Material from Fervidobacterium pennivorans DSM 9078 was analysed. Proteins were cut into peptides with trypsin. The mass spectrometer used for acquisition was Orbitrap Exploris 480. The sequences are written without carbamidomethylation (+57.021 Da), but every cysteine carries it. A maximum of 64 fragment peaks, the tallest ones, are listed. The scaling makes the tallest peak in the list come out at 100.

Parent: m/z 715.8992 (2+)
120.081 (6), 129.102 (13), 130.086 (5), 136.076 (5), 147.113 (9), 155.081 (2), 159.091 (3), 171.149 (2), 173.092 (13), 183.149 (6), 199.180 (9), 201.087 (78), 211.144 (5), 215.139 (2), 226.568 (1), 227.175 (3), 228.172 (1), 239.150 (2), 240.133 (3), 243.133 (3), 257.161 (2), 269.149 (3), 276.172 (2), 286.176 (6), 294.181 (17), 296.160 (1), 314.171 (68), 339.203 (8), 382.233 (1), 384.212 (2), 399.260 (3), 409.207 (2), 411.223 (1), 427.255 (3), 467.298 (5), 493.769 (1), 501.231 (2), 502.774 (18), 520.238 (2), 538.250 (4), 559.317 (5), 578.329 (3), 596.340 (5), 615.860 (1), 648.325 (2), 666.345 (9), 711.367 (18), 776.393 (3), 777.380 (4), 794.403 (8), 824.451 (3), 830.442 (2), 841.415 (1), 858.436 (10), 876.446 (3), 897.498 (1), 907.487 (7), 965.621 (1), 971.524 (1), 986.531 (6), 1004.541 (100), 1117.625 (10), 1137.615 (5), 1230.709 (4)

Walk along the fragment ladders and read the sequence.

For the precursor at m/z 715.8992 in charge state 2+, the neutral mass is 1429.784 Da.

Start at 19.018 (water plus a proton) and follow the y series from the C-terminus:
y1 147.113: +128.095 = K
y2 294.181: +147.068 = F
y3 409.207: +115.026 = D
y4 538.250: +129.043 = E
y5 666.345: +128.095 = K
y6 794.403: +128.058 = Q
y7 907.487: +113.084 = L/I
y8 1004.541: +97.054 = P
y9 1117.625: +113.084 = L/I
y10 1230.709: +113.084 = L/I
Remaining mass between the last y ion and MH+: 200.08 = tentatively A + E, order unknown

b ladder (N-terminus first), start = proton (1.007):
b2 201.087: +200.080 = tentatively A + E, order unknown
b3 314.171: +113.084 = L/I
b4 427.255: +113.084 = L/I
b 1137.615: +710.360 = a gap that this step does not resolve
Step from the last b ion to MH+ less water: 275.17 = tentatively F + K, order unknown

Partial sequence: [200.080 Da]LLPLQKEDFK. Mass does not tell L from I, so L stands for either.

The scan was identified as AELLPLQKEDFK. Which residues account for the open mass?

200.080 = AE (calculated 200.080)
Total: 1429.782 Da calculated, 1429.784 Da from the precursor.

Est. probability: 99%
Peak assignments:
m/z 1004.541: y8
m/z 201.087: b2
m/z 314.171: b3
m/z 502.774: y8^2+
m/z 711.367: internal PLQKED
m/z 294.181: y2
m/z 173.092: a2
m/z 129.102: y1-18
m/z 1117.625: y9
m/z 666.345: y5
m/z 147.113: y1
m/z 199.180: internal LL-28
m/z 339.203: internal PLQ
m/z 794.403: y6
m/z 907.487: y7
m/z 183.149: internal LP-28
m/z 286.176: a3
m/z 986.531: y8-18
m/z 120.081: Imm-F
m/z 211.144: internal LP
m/z 130.086: y1-17
m/z 1137.615: b10
m/z 559.317: y9^2+
m/z 596.340: internal PLQKE
m/z 467.298: internal PLQK
m/z 538.250: y4
m/z 777.380: y6-17
m/z 1230.709: y10
m/z 399.260: a4
m/z 227.175: internal LL
m/z 776.393: y6-18
m/z 427.255: b4
m/z 243.133: internal EL
m/z 257.161: internal QK
m/z 409.207: y3
m/z 520.238: y4-18
m/z 215.139: internal EL-28
m/z 501.231: internal QKED
m/z 276.172: y2-18
m/z 296.160: b3-18
m/z 615.860: y10^2+
m/z 493.769: y8-18^2+